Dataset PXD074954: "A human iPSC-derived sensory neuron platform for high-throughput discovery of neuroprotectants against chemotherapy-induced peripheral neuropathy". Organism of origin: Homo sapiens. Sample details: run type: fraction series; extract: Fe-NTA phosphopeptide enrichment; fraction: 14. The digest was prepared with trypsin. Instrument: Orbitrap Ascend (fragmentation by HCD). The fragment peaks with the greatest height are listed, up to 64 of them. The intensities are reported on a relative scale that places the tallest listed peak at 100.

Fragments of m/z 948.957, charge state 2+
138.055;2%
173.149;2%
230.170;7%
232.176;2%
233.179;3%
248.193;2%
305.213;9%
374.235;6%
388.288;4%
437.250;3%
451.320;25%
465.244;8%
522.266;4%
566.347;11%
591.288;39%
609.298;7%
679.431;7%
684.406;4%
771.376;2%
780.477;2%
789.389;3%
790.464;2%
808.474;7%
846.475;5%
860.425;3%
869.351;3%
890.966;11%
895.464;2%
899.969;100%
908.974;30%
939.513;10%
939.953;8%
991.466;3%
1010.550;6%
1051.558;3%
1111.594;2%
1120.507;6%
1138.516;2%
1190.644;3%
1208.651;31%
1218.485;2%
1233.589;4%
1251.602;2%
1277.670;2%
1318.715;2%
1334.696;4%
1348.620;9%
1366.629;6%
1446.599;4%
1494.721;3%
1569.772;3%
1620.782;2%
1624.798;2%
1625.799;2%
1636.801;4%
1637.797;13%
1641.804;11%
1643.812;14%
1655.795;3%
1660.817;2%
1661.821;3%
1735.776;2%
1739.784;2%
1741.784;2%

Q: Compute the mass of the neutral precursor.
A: 1895.899 Da, the result of (m/z minus 1.00728) times 2.

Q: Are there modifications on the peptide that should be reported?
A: The answer is yes: a TMTpro tag on the N-terminus, carbamidomethylation on C1, phosphorylation on S3 and a TMTpro tag on K11.

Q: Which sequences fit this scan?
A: (+304.21)-C(+57.02)GS(+79.97)PTAMEIDK(+304.21) 0.99

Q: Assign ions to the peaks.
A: 451.32 y(1) | 566.35 y(2) | 679.43 y(3) | 808.47 y(4) | 939.51 y(5) | 1010.55 y(6) | 1111.59 y(7) | 1208.65 y(8) | 465.24 b(1) | 522.27 b(2) | 1218.49 b(8) | 1446.60 b(10) | 790.46 y(4)-H2O | 1190.64 y(8)-H2O | 1277.67 y(9)-H3PO4 | 1334.70 y(10)-H3PO4 | 591.29 b(3)-H3PO4 | 789.39 b(5)-H3PO4 | 869.35 b(5)-H2O | 860.43 b(6)-H3PO4 | 991.47 b(7)-H3PO4 | 1120.51 b(8)-H3PO4 | 1233.59 b(9)-H3PO4 | 1348.62 b(10)-H3PO4 | 437.25 a(1) | 899.97 prec-H3PO4^2 | 939.95 prec-H2O^2 | 305.21 whole tag